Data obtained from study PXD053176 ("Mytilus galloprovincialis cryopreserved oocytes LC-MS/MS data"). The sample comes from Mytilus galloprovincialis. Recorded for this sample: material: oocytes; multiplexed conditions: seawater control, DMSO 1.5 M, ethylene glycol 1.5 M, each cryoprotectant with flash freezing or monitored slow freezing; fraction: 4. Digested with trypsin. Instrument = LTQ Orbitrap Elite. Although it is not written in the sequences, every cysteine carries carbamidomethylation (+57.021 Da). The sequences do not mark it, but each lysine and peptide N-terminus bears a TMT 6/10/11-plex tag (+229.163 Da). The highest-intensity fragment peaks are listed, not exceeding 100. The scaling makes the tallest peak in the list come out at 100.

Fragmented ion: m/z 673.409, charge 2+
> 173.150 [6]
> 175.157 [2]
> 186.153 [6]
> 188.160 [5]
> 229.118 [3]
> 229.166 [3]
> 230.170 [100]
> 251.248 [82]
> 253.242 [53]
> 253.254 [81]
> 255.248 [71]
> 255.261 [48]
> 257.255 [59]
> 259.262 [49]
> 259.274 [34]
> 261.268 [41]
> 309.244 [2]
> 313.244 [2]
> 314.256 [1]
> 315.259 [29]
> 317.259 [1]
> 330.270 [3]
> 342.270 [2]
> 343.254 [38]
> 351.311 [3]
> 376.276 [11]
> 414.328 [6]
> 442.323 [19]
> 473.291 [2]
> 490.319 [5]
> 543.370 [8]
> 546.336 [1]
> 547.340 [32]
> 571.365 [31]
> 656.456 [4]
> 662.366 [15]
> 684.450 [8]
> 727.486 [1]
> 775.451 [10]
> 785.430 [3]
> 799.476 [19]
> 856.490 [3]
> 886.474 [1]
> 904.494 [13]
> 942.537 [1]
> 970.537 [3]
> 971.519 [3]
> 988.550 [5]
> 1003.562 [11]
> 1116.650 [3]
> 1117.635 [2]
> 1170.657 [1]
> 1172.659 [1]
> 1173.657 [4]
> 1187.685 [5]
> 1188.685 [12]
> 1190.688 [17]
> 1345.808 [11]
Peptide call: LVEIDGNK
Confidence: 99%
Close rivals: nothing close
Modifications: only the fixed ones; Elemental formula: C54[13C]8H106N12[15N]2O18; Explained intensity: 38%; Backbone bonds with an ion: 7 of 7; Protein match: Hemicentin (MGAL_10B047027, A0A8B6FU41); Protein positions: 2392-2399; Protein's organism: Mytilus galloprovincialis; Measured neutral mass: 1344.803 Da
Matched peaks:
230.170 intact tag
315.259 a1
343.254 b1
376.276 y1
414.328 a2
442.323 b2
473.291 y2-NH3
490.319 y2
543.370 a3
547.340 y3
571.365 b3
656.456 a4
662.366 y4
684.450 b4
775.451 y5
799.476 b5
904.494 y6
970.537 b7
1003.562 y7
1345.808 precursor